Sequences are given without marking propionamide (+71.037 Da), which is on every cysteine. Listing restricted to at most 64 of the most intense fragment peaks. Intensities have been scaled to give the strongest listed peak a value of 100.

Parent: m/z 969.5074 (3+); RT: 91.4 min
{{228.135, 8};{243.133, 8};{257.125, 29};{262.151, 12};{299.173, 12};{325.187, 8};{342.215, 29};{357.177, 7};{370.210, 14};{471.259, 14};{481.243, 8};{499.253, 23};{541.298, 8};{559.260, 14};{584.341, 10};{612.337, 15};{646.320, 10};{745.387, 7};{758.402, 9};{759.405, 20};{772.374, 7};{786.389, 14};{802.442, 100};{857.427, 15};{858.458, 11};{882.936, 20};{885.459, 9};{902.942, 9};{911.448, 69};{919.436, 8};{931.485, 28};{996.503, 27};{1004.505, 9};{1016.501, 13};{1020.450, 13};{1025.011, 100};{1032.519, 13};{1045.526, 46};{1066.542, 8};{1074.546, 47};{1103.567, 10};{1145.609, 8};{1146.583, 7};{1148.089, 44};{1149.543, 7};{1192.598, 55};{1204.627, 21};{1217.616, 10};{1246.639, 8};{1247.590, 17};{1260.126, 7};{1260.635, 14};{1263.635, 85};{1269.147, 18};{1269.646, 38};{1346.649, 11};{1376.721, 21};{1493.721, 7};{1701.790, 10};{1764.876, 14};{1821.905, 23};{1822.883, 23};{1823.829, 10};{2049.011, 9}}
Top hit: AAGGIELFVGGIGPD(-18.01)GHIAFNEPGSSLVSR, 85%
Theoretical neutral mass: 2905.4723 Da | Error: +9.7 ppm | Backbone bonds with an ion: 16 of 29 | From protein: Glucosamine-6-phosphate deaminase 1 (GNPDA1, P46926) | Location: 127-156 | Protein's organism: Homo sapiens | Residues whose order the peaks leave open: A1-G4, G11-I12, P14-H17, P23-V28, S29-R30
Peak assignments: int GGI at 228.135, int IE at 243.133, b4 at 257.125, y2 at 262.151, int AGGI at 299.173, int GIGP at 325.187, a5 at 342.215, int GGIE at 357.177, b5 at 370.210, a6 at 471.259, b6-H2O at 481.243, b6 at 499.253, int PGSSLV at 541.298, a7 at 584.341, b7 at 612.337, b8 at 759.405, y8 at 802.442, y17²⁺ at 882.936, y18-NH3²⁺ at 902.942, y18²⁺ at 911.448, y9 at 931.485, y20²⁺ at 996.503, y21-NH3²⁺ at 1016.501, y21²⁺ at 1025.011, y10 at 1045.526, y22²⁺ at 1074.546, y23²⁺ at 1148.089, y11 at 1192.598, y24²⁺ at 1204.627, y25-H2O²⁺ at 1260.126, y25-NH3²⁺ at 1260.635, y12 at 1263.635, y25²⁺ at 1269.147, y25²⁺ isotope at 1269.646, y13 at 1376.721, y17 at 1764.876, y18 at 1821.905, y21 at 2049.011

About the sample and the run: The analysed material came from Homo sapiens. Conditions of this sample: material: anti-Flag immunoprecipitate from whole-cell lysate; extract: Flag affinity pull-down, SDS-PAGE gel bands. Digested with trypsin. For these measurements the instrument was Q Exactive HF and fragmentation was done by HCD.